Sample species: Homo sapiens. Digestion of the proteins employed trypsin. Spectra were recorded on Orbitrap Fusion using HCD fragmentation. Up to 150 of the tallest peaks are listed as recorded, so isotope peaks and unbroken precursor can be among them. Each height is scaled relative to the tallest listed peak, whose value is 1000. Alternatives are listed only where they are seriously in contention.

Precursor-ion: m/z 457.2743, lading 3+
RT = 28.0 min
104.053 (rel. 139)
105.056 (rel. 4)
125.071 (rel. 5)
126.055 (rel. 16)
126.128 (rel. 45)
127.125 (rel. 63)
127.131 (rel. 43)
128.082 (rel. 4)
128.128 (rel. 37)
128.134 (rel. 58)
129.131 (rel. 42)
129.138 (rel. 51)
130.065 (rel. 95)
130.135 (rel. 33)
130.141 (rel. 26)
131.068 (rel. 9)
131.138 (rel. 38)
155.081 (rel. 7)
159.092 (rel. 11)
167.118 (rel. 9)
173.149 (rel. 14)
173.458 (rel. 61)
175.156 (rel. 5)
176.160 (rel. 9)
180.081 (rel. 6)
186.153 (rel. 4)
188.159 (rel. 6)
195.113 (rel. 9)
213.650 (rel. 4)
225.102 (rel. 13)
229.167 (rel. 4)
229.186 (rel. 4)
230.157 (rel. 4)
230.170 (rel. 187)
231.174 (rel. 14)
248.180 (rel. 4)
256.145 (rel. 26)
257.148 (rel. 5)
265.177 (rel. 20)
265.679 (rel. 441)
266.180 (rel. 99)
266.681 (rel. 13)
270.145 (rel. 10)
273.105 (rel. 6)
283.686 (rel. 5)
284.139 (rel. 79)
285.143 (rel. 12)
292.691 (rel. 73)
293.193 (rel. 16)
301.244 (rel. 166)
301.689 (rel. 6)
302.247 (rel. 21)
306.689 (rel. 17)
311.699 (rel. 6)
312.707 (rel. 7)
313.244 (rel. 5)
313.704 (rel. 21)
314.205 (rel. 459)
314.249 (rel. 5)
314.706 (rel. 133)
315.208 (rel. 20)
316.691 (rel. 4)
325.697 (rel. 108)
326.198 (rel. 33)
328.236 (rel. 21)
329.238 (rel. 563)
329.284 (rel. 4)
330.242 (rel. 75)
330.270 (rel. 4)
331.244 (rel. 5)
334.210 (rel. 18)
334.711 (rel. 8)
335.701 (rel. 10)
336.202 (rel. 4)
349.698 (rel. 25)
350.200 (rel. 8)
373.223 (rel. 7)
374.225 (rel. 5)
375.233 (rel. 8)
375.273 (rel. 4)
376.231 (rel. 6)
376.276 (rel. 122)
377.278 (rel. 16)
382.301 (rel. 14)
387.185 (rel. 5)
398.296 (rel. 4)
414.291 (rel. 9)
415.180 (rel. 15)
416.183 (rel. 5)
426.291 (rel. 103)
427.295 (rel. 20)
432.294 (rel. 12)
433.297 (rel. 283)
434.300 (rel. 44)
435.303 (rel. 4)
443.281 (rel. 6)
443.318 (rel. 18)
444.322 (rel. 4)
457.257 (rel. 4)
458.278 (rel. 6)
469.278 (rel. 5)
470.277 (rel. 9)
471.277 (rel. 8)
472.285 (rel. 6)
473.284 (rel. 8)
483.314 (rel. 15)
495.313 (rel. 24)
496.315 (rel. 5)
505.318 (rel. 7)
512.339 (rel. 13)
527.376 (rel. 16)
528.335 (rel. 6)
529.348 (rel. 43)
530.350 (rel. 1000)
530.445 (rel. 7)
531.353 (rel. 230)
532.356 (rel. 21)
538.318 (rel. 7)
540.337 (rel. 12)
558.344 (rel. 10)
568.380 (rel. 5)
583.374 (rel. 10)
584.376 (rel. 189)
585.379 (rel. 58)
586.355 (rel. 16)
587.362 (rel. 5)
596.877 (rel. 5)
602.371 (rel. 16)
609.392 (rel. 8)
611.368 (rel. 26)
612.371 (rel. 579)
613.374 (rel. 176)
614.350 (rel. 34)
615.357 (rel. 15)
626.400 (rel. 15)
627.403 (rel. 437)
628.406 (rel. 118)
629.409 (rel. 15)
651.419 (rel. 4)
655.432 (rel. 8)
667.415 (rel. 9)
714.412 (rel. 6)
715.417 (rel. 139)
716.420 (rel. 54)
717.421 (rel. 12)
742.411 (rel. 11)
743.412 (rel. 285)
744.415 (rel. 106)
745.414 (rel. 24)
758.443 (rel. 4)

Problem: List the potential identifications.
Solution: (+229.16)-VPWMPPGK(+229.16) - 99%

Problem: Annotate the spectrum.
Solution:
  104.053 immonium M
  105.056 immonium M isotope
  126.128 reporter ion
  127.125 reporter ion
  127.131 reporter ion
  128.128 reporter ion
  128.134 reporter ion
  129.131 reporter ion
  129.138 reporter ion
  130.135 reporter ion
  130.141 reporter ion
  131.138 reporter ion
  155.081 internal-PG
  159.092 immonium W
  167.118 internal-PP-CO
  195.113 internal-PP
  230.170 cleaved tag
  231.174 cleaved tag isotope
  256.145 internal-PW-CO
  257.148 internal-PW-CO isotope
  265.679 y_3++
  266.180 y_3++ isotope
  266.681 y_3++ 2nd isotope
  284.139 internal-PW
  285.143 internal-PW isotope
  301.244 a_1
  302.247 a_1 isotope
  314.205 y_4++
  314.706 y_4++ isotope
  315.208 y_4++ 2nd isotope
  329.238 b_1
  330.242 b_1 isotope
  331.244 b_1 2nd isotope
  376.276 y_1
  377.278 y_1 isotope
  398.296 a_2
  415.180 internal-PWM
  416.183 internal-PWM isotope
  426.291 b_2
  427.295 b_2 isotope
  433.297 y_2
  434.300 y_2 isotope
  435.303 y_2 2nd isotope
  512.339 y_3-H2O
  530.350 y_3
  531.353 y_3 isotope
  532.356 y_3 2nd isotope
  584.376 a_3
  585.379 a_3 isotope
  609.392 y_4-H2O
  612.371 b_3
  613.374 b_3 isotope
  627.403 y_4
  628.406 y_4 isotope
  629.409 y_4 2nd isotope
  715.417 a_4
  716.420 a_4 isotope
  717.421 a_4 2nd isotope
  743.412 b_4
  744.415 b_4 isotope
  745.414 b_4 2nd isotope
  758.443 y_5

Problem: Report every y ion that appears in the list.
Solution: y1, y2, y3, y4 and y5.

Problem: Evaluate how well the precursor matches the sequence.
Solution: Taking 457.2737 as the calculated m/z, the error equals +1.2 ppm.